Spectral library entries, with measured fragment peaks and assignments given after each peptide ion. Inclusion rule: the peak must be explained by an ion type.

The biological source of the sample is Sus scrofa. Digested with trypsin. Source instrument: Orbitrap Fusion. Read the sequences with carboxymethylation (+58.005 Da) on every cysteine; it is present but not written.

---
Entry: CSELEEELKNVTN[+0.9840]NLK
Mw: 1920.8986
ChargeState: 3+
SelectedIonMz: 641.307
MZ: [215.138, 221.058, 231.043, 241.082, 243.133, 249.054, 259.093, 260.196, 360.086, 372.179, 374.239, 378.096, 388.133, 466.264, 473.169, 489.266, 501.222, 522.805, 523.307, 573.294, 578.321, 587.330, 590.315, 602.215, 643.339, 651.848, 689.379, 707.366, 707.863, 716.371, 764.399, 772.913, 785.416, 786.396, 803.427, 828.432, 837.435, 871.940, 872.442, 880.951, 931.521, 1044.604]
rel_int: [12, 61, 25, 7, 14, 28, 9, 10, 36, 9, 33, 24, 9, 13, 6, 30, 7, 10, 12, 5, 7, 11, 65, 8, 15, 40, 17, 25, 31, 83, 11, 100, 8, 20, 59, 28, 77, 8, 10, 42, 21, 14]
ion: ["internal-EL-CO", "a(2)", "b(2)-H2O", "internal-EE-H2O", "internal-EL", "b(2)", "internal-EE", "y(2)", "b(3)-H2O", "internal-ELE", "y(3)", "b(3)", "internal-EEE", "y(8)++", "b(4)-H2O", "y(4)", "internal-ELEE", "y(9)++", "y(9)++ M+1", "y(5)-NH3", "y(10)-H2O++", "y(10)++", "y(5)", "b(5)-H2O", "y(11)-NH3++", "y(11)++", "y(6)", "y(12)-H2O++", "y(12)-NH3++", "y(12)++", "y(13)-NH3++", "y(13)++", "y(7)-H2O", "y(7)-NH3", "y(7)", "y(14)-H2O++", "y(14)++", "y(15)-H2O++", "y(15)-NH3++", "y(15)++", "y(8)", "y(9)"]
Confidence: 95%
Alternatives: CSELEEELKNVTNN[+0.9840]LK - 5%